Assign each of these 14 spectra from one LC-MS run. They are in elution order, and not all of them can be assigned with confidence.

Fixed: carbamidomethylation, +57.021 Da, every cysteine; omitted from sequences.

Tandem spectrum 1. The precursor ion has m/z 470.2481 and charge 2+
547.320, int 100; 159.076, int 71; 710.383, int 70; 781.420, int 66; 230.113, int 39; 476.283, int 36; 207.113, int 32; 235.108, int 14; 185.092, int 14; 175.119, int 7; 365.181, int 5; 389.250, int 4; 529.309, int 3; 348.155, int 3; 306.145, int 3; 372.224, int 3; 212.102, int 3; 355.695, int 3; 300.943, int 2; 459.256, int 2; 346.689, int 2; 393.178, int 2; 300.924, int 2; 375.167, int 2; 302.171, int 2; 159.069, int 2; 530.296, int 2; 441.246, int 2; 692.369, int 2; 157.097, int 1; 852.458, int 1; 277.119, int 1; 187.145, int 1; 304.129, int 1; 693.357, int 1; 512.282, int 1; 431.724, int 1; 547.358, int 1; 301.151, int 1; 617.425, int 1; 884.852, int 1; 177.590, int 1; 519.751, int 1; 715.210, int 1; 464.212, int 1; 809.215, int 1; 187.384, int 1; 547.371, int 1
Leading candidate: SAAYASK[+86.0368]R
How sure: high
Runners-up: none in contention
Mods: hydroxyisobutyrylation on K7
Measured neutral mass: 938.482 Da
Marked peaks:
175.119	y1
389.250	y2
476.283	y3
547.320	y4
710.383	y5
355.695	y5²⁺
781.420	y6
852.458	y7
159.076	b2
230.113	b3
393.178	b4
464.212	b5
372.224	y2-NH3
459.256	y3-NH3
529.309	y4-H2O
530.296	y4-NH3
692.369	y5-H2O
693.357	y5-NH3
346.689	y5-H2O²⁺
212.102	b3-H2O
375.167	b4-H2O
365.181	a4
207.113	internal AY-CO
235.108	internal AY
302.171	internal SK[+86.0368]
306.145	internal AAY

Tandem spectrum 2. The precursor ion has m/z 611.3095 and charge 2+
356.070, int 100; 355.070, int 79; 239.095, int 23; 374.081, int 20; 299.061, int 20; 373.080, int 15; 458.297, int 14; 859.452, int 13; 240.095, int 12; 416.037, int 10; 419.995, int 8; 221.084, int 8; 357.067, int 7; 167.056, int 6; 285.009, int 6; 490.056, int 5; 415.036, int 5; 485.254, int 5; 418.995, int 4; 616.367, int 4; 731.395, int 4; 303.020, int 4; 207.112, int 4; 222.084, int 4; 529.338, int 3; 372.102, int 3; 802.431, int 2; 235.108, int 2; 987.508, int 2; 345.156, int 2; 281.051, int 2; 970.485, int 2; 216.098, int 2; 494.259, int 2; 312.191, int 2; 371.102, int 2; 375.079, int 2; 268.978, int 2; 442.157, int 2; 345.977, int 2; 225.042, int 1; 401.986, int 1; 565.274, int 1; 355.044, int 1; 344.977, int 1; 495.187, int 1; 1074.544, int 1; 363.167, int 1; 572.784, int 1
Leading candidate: FSQGADSAPK[+86.0368]K
How sure: low
Runners-up: none in contention
Measured neutral mass: 1220.604 Da
Marked peaks:
458.297	y3
529.338	y4
616.367	y5
731.395	y6
802.431	y7
859.452	y8
987.508	y9
494.259	y9²⁺
1074.544	y10
235.108	b2
363.167	b3
970.485	y9-NH3
485.254	y9-H2O²⁺
345.156	b3-H2O
207.112	a2

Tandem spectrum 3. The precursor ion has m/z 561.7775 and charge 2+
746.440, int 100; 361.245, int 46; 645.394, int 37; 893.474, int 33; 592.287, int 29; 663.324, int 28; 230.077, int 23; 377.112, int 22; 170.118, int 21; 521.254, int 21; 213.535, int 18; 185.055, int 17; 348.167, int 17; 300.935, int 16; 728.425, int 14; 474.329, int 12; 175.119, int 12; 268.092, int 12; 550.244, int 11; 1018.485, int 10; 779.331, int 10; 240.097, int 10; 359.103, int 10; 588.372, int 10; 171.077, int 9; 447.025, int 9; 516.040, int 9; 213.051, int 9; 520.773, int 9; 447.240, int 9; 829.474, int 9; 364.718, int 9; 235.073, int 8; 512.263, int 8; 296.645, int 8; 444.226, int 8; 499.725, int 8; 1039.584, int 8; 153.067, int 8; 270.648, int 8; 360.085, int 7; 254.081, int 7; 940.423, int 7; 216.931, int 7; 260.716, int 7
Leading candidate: NDM[+15.9949]TGNIK[+86.0368]K
How sure: moderate
Runners-up: NDM[+15.9949]TGNIKK[+86.0368], very low
Measured neutral mass: 1121.540 Da
Marked peaks for the leading candidate:
361.245	y2
474.329	y3
588.372	y4
645.394	y5
746.440	y6
893.474	y7
447.240	y7²⁺
230.077	b2
377.112	b3
728.425	y6-H2O
364.718	y6-H2O²⁺
829.474	y7-CH4SO
213.051	b2-NH3
359.103	b3-H2O
360.085	b3-NH3

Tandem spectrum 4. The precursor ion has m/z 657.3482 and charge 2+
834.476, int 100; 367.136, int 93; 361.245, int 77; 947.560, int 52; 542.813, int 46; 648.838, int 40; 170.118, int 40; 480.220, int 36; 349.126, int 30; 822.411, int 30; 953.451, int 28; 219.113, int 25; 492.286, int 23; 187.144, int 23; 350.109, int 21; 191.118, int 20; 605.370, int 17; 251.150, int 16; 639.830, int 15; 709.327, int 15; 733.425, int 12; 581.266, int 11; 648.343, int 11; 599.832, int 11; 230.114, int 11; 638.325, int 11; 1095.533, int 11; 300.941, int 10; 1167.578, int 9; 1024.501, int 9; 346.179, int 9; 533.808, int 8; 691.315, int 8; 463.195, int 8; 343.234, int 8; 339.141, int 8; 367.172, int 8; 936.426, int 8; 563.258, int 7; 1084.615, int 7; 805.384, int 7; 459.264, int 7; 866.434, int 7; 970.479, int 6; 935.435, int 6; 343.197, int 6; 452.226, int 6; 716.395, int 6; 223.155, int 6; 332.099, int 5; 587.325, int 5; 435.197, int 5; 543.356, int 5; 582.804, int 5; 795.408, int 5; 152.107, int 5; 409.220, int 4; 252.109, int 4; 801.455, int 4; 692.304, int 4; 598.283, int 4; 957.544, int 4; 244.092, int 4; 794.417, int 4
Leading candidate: DNHLTQLMK[+86.0368]K
How sure: moderate
Runners-up: DNHLTQLMKK[+86.0368], very low
Measured neutral mass: 1312.682 Da
Marked peaks for the leading candidate:
361.245	y2
492.286	y3
605.370	y4
733.425	y5
834.476	y6
947.560	y7
1084.615	y8
542.813	y8²⁺
599.832	y9²⁺
367.136	b3
480.220	b4
581.266	b5
709.327	b6
822.411	b7
953.451	b8
1167.578	b9
343.234	y2-H2O
716.395	y5-NH3
533.808	y8-H2O²⁺
349.126	b3-H2O
350.109	b3-NH3
463.195	b4-NH3
563.258	b5-H2O
691.315	b6-H2O
692.304	b6-NH3
805.384	b7-NH3
935.435	b8-H2O
936.426	b8-NH3
339.141	a3
452.226	a4
794.417	a7
648.343	p-H2O²⁺
648.838	p-NH3²⁺
223.155	internal HL-CO
230.114	internal TQ
251.150	internal HL
252.109	internal NH
343.197	internal LTQ
346.179	internal MK[+86.0368]
459.264	internal LMK[+86.0368]
587.325	internal QLMK[+86.0368]

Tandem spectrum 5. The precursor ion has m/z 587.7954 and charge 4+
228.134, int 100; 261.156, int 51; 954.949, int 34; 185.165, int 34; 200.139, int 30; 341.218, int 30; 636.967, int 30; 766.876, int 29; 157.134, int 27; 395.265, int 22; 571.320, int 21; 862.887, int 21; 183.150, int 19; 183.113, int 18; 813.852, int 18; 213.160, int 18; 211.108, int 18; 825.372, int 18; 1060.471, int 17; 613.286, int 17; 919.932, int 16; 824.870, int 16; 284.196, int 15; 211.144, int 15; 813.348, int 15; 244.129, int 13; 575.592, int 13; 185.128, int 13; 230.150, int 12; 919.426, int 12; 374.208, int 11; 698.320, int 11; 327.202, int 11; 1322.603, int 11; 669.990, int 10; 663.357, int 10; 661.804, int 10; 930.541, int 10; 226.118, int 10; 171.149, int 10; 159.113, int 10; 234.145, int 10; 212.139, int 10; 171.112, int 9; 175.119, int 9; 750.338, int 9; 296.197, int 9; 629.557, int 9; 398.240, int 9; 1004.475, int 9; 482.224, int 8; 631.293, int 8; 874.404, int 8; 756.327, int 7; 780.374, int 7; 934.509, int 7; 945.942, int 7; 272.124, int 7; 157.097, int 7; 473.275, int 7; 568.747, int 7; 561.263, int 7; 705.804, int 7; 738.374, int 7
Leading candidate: INLVAIVNTHHHWDHAGGN[+0.9840]NK
How sure: high
Runners-up: none in contention
Mods: deamidation on N19
Measured neutral mass: 2347.152 Da
Marked peaks:
261.156	y2
561.263	y6
698.320	y7
813.348	y8
568.747	y10²⁺
705.804	y12²⁺
756.327	y13²⁺
862.887	y15²⁺
575.592	y15³⁺
919.426	y16²⁺
613.286	y16³⁺
954.949	y17²⁺
636.967	y17³⁺
1004.475	y18²⁺
669.990	y18³⁺
228.134	b2
341.218	b3
244.129	y2-NH3
945.942	y17-H2O²⁺
211.108	b2-NH3
200.139	a2
157.134	internal AI-CO
171.112	internal VA
185.128	internal AI
185.165	internal LV-CO
213.160	internal LV
284.196	internal LVA
327.202	internal NLV
398.240	internal NLVA
919.932	y16²⁺+i

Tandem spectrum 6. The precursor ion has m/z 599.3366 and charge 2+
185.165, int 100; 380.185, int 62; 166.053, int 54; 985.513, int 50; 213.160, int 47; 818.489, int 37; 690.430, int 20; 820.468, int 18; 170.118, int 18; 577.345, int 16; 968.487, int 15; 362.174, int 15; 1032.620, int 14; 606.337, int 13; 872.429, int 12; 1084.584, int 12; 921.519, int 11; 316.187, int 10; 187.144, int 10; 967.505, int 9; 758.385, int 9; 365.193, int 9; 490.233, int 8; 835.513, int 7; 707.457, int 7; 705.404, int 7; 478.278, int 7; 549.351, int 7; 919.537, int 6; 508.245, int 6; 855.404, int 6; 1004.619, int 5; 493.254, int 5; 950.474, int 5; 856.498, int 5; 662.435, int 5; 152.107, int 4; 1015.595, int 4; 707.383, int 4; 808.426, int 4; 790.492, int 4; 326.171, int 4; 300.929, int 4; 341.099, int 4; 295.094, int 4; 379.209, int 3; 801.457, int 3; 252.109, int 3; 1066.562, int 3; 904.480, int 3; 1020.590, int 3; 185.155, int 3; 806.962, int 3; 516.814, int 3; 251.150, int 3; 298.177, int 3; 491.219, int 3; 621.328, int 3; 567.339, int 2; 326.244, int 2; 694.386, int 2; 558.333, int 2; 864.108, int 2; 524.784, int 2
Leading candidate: IVINHLQK[+86.0368]M[+15.9949]
How sure: high
Runners-up: none in contention
Mods: hydroxyisobutyrylation on K8 and oxidation on M9
Measured neutral mass: 1196.659 Da
Marked peaks:
166.053	y1
380.185	y2
508.245	y3
621.328	y4
758.385	y5
872.429	y6
985.513	y7
1084.584	y8
213.160	b2
326.244	b3
577.345	b5
690.430	b6
818.489	b7
1032.620	b8
516.814	b8²⁺
316.187	y2-CH4SO
362.174	y2-H2O
490.233	y3-H2O
491.219	y3-NH3
694.386	y5-CH4SO
808.426	y6-CH4SO
855.404	y6-NH3
921.519	y7-CH4SO
968.487	y7-NH3
1020.590	y8-CH4SO
801.457	b7-NH3
1015.595	b8-NH3
185.165	a2
549.351	a5
662.435	a6
790.492	a7
1004.619	a8
567.339	p-CH4SO²⁺
251.150	internal HL
252.109	internal NH
365.193	internal INH
379.209	internal HLQ
478.278	internal INHL
493.254	internal NHLQ

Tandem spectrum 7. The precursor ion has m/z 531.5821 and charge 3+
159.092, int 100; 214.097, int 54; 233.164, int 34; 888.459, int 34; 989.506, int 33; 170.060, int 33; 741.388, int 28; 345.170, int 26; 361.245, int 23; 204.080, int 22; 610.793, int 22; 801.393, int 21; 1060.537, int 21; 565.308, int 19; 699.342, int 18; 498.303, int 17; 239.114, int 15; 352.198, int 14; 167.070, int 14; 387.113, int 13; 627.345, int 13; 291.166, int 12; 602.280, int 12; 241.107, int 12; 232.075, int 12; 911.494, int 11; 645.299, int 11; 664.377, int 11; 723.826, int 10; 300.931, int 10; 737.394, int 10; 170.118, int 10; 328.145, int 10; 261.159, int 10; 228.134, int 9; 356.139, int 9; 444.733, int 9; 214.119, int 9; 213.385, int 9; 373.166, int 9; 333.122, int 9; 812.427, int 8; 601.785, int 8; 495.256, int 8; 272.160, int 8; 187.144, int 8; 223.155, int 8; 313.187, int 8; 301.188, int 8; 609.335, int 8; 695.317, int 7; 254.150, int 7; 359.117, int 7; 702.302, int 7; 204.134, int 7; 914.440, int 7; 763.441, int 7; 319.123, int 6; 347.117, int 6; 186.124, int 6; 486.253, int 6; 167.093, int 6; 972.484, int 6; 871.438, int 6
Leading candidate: WWCATFNEHK[+86.0368]K
How sure: high
Runners-up: none in contention
Mods: hydroxyisobutyrylation on K10
Measured neutral mass: 1591.724 Da
Marked peaks:
361.245	y2
498.303	y3
627.345	y4
741.388	y5
888.459	y6
444.733	y6²⁺
989.506	y7
495.256	y7²⁺
1060.537	y8
610.793	y9²⁺
373.166	b2
609.335	y4-H2O
871.438	y6-NH3
972.484	y7-NH3
486.253	y7-H2O²⁺
601.785	y9-H2O²⁺
602.280	y9-NH3²⁺
695.317	y10-NH3²⁺
345.170	a2
204.080	internal CA-CO
232.075	internal CA
319.123	internal WC-CO
333.122	internal CAT
347.117	internal WC
352.198	internal HK[+86.0368]
159.092	W immonium

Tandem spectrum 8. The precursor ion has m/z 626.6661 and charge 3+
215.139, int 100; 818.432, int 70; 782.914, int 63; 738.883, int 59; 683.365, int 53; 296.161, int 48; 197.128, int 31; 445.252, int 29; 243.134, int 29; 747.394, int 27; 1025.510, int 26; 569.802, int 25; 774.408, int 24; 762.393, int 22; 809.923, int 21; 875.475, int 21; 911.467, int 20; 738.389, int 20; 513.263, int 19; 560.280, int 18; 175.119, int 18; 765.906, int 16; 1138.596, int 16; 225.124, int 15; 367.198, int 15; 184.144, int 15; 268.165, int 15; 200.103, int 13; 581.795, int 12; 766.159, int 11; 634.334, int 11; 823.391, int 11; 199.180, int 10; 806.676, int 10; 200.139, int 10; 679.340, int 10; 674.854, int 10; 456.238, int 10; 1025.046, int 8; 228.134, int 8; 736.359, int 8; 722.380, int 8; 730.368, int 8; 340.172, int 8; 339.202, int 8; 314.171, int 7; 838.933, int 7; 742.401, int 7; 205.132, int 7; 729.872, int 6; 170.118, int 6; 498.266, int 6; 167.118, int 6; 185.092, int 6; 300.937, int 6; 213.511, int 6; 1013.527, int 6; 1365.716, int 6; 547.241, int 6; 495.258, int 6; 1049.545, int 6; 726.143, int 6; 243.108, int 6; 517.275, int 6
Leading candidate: ELAAQNLLNHK[+86.0368]DNGVR
How sure: high
Runners-up: none in contention
Mods: hydroxyisobutyrylation on K11
Measured neutral mass: 1876.976 Da
Marked peaks:
175.119	y1
445.252	y4
560.280	y5
774.408	y6
911.467	y7
456.238	y7²⁺
1025.510	y8
1138.596	y9
569.802	y9²⁺
1365.716	y11
683.365	y11²⁺
747.394	y12²⁺
782.914	y13²⁺
818.432	y14²⁺
243.134	b2
314.171	b3
513.263	b5
674.854	y11-NH3²⁺
738.389	y12-H2O²⁺
738.883	y12-NH3²⁺
809.923	y14-NH3²⁺
225.124	b2-H2O
296.161	b3-H2O
367.198	b4-H2O
495.258	b5-H2O
722.380	b7-H2O
215.139	a2
200.103	internal AQ
200.139	internal NL-CO
228.134	internal NL
243.108	internal QN

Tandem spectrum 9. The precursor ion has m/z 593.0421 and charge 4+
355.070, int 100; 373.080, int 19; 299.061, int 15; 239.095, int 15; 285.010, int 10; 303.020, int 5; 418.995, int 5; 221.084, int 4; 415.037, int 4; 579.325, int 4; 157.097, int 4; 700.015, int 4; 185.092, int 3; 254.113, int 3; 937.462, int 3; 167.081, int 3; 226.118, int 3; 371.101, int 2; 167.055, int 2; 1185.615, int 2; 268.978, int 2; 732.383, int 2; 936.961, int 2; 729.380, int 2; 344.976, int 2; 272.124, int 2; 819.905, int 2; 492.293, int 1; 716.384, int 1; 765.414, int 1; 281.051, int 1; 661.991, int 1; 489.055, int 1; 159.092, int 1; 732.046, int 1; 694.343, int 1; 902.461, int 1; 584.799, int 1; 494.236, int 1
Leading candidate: PSSPQSFSQTHPSVWHSFIGR
How sure: high
Runners-up: none in contention
Mods: none
Measured neutral mass: 2368.139 Da
Marked peaks:
492.293	y4
579.325	y5
716.384	y6
902.461	y7
1185.615	y10
819.905	y14²⁺
936.961	y16²⁺
700.015	y18³⁺
185.092	b2
272.124	b3
584.799	y10-NH3²⁺
167.081	b2-H2O
254.113	b3-H2O
157.097	a2
159.092	W immonium
937.462	y16²⁺+i

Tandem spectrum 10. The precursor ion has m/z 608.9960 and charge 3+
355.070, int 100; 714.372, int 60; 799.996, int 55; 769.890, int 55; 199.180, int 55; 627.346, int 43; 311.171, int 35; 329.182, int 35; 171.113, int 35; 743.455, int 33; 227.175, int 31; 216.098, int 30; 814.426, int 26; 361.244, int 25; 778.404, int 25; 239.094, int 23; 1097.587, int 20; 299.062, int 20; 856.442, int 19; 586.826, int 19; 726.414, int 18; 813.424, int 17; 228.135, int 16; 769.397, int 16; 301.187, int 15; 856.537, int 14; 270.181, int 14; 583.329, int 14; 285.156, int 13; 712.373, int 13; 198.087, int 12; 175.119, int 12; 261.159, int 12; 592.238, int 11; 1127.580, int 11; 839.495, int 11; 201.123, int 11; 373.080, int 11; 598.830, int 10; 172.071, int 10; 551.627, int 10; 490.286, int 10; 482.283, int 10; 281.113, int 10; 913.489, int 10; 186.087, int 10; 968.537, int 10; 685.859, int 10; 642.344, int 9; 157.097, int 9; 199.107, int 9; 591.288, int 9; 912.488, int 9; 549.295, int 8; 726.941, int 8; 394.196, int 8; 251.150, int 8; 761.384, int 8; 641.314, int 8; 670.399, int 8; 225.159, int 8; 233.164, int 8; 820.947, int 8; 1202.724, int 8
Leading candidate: LGVQGSSVEELVHEK[+86.0368]K
How sure: low
Runners-up: LGVQGSSVEELVHEKK[+86.0368], very low
Measured neutral mass: 1823.966 Da
Marked peaks for the leading candidate:
361.244	y2
490.286	y3
627.346	y4
726.414	y5
839.495	y6
968.537	y7
1097.587	y8
549.295	y8²⁺
598.830	y9²⁺
642.344	y10²⁺
685.859	y11²⁺
714.372	y12²⁺
778.404	y13²⁺
856.442	y15²⁺
171.113	b2
270.181	b3
769.397	y13-H2O²⁺
769.890	y13-NH3²⁺
285.156	internal GVQ

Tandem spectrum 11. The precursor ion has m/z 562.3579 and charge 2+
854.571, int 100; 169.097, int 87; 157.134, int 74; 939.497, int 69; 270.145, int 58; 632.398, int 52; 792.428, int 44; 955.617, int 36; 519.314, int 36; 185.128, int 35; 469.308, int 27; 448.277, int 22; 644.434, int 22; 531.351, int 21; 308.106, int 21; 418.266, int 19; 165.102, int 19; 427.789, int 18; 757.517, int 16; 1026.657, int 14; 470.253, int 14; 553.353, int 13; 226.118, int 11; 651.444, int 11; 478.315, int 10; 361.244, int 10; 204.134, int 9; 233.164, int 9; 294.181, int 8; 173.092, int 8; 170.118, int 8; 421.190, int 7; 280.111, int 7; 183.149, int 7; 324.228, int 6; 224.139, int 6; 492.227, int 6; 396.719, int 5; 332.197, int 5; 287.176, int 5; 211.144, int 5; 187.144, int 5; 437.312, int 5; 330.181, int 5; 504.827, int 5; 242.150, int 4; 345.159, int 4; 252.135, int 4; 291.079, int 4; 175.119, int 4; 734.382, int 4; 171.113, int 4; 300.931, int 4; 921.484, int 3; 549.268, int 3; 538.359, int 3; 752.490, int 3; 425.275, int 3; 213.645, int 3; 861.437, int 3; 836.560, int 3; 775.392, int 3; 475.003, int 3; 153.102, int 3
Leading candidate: PATPLLLK[+86.0368]GK
How sure: high
Runners-up: none in contention
Mods: hydroxyisobutyrylation on K8
Measured neutral mass: 1122.701 Da
Marked peaks:
204.134	y2
418.266	y3
531.351	y4
644.434	y5
757.517	y6
854.571	y7
427.789	y7²⁺
955.617	y8
478.315	y8²⁺
1026.657	y9
169.097	b2
270.145	b3
469.308	y8-H2O²⁺
504.827	y9-H2O²⁺
252.135	b3-H2O
242.150	a3
553.353	p-H2O²⁺
173.092	internal AT
183.149	internal PL-CO
211.144	internal PL
324.228	internal PLL
425.275	internal TPLL
437.312	internal PLLL
651.444	internal PLLLK[+86.0368]

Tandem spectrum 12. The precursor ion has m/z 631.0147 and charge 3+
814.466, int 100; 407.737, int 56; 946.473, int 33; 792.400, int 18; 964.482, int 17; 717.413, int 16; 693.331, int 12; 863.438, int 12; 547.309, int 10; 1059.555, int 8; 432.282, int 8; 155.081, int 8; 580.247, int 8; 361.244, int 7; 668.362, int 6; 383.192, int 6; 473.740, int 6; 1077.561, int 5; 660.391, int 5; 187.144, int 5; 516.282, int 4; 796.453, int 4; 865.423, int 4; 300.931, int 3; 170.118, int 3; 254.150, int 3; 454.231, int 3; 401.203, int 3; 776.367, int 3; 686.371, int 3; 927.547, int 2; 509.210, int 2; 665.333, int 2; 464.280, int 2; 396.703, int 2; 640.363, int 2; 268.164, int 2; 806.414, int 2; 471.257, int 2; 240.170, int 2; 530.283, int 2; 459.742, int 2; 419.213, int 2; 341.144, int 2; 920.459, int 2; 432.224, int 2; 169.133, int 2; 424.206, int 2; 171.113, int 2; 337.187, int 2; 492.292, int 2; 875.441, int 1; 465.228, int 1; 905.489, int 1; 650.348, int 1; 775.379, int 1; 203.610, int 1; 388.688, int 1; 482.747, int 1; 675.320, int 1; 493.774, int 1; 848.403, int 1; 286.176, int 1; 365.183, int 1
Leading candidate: GNEAHALVATLPGIDAK[+86.0368]K
How sure: high
Runners-up: none in contention
Mods: hydroxyisobutyrylation on K17
Measured neutral mass: 1890.022 Da
Marked peaks:
361.244	y2
432.282	y3
547.309	y4
660.391	y5
717.413	y6
814.466	y7
407.737	y7²⁺
927.547	y8
464.280	y8²⁺
509.210	b5
580.247	b6
693.331	b7
792.400	b8
396.703	b8²⁺
863.438	b9
432.224	b9²⁺
964.482	b10
482.747	b10²⁺
1077.561	b11
530.283	y4-NH3
796.453	y7-H2O
675.320	b7-H2O
775.379	b8-NH3
946.473	b10-H2O
473.740	b10-H2O²⁺
1059.555	b11-H2O
665.333	a7
155.081	internal PG
171.113	internal VA
268.164	internal LPG
286.176	internal AK[+86.0368]
383.192	internal PGID
401.203	internal DAK[+86.0368]
454.231	internal PGIDA
668.362	internal PGIDAK[+86.0368]

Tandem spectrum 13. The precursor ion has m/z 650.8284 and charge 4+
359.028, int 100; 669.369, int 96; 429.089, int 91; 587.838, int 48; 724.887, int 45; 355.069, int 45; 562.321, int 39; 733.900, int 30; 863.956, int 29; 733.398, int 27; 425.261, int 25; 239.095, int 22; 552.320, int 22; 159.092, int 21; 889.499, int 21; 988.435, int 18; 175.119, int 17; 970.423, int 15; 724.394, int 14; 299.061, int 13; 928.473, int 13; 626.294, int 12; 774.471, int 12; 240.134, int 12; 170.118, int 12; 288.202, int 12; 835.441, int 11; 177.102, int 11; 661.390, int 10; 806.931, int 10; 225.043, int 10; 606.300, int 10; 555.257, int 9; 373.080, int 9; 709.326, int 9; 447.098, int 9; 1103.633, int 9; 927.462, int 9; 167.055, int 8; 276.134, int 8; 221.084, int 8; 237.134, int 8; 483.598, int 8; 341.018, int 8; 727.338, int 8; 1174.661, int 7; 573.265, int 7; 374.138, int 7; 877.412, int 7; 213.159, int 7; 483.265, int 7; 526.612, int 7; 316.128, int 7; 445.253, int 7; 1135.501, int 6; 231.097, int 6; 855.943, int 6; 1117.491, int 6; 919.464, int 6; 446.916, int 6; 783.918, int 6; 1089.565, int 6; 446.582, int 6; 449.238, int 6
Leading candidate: EKWEATEGGFQYAK[+86.0368]DLVHHIR
How sure: high
Runners-up: none in contention
Mods: hydroxyisobutyrylation on K14
Measured neutral mass: 2599.284 Da
Marked peaks:
175.119	y1
288.202	y2
425.261	y3
562.321	y4
661.390	y5
774.471	y6
889.499	y7
445.253	y7²⁺
1103.633	y8
552.320	y8²⁺
1174.661	y9
587.838	y9²⁺
669.369	y10²⁺
446.582	y10³⁺
733.398	y11²⁺
806.931	y12²⁺
835.441	y13²⁺
863.956	y14²⁺
928.473	y15²⁺
573.265	b4
988.435	b9
1135.501	b10
724.394	y11-H2O²⁺
724.887	y11-NH3²⁺
919.464	y15-H2O²⁺
240.134	b2-H2O
555.257	b4-H2O
626.294	b5-H2O
727.338	b6-H2O
970.423	b9-H2O
1117.491	b10-H2O
213.159	internal LV
231.097	internal TE
237.134	internal VH
276.134	internal FQ
316.128	internal WE
449.238	internal YAK[+86.0368]
159.092	W immonium
446.916	y10³⁺+i
733.900	y11²⁺+i

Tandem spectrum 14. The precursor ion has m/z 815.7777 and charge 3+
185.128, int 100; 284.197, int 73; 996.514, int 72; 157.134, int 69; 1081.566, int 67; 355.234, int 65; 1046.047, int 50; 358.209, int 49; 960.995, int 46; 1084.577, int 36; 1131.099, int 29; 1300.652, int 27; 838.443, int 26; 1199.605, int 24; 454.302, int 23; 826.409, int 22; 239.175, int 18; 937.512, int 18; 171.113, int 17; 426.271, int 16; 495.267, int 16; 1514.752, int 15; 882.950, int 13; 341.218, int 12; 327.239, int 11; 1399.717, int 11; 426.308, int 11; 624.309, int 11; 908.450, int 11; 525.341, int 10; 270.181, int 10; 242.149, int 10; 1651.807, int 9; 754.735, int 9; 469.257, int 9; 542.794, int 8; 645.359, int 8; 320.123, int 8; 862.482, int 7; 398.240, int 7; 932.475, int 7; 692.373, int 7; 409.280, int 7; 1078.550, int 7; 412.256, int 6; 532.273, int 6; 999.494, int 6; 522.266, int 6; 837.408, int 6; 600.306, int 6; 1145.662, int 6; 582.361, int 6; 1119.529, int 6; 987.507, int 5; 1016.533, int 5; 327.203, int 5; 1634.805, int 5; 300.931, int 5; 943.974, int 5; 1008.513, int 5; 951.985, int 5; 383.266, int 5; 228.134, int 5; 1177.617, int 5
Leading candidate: ALVAVAGVIHDVTDFVK[+86.0368]EHPGGK
How sure: high
Runners-up: none in contention
Mods: hydroxyisobutyrylation on K17
Measured neutral mass: 2444.311 Da
Marked peaks:
358.209	y4
495.267	y5
624.309	y6
838.443	y7
937.512	y8
469.257	y8²⁺
1084.577	y9
542.794	y9²⁺
1199.605	y10
600.306	y10²⁺
1300.652	y11
1399.717	y12
1514.752	y13
1651.807	y14
826.409	y14²⁺
882.950	y15²⁺
932.475	y16²⁺
960.995	y17²⁺
996.514	y18²⁺
1046.047	y19²⁺
1081.566	y20²⁺
1131.099	y21²⁺
185.128	b2
284.197	b3
355.234	b4
454.302	b5
525.341	b6
582.361	b7
1145.662	b12
951.985	y17-H2O²⁺
987.507	y18-H2O²⁺
157.134	a2
327.239	a4
426.308	a5
171.113	internal VA
228.134	internal VAG
242.149	internal AVA
270.181	internal VAV
327.203	internal VAGV
341.218	internal VAVA
383.266	internal LVAV

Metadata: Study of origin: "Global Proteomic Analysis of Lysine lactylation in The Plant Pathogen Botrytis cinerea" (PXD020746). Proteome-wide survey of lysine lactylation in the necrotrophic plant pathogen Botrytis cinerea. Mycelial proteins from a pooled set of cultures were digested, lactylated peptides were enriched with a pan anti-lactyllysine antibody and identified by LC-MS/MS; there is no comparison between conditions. Recorded for this sample: organism: Botrytis cinerea; strain: B05.10; material: mycelium; genotype: wild type; medium: YEPD; extract: anti-lactyllysine enriched tryptic peptides. Enzymatic digestion was performed using trypsin. Precursors were fragmented using HCD; instrument: Q Exactive HF.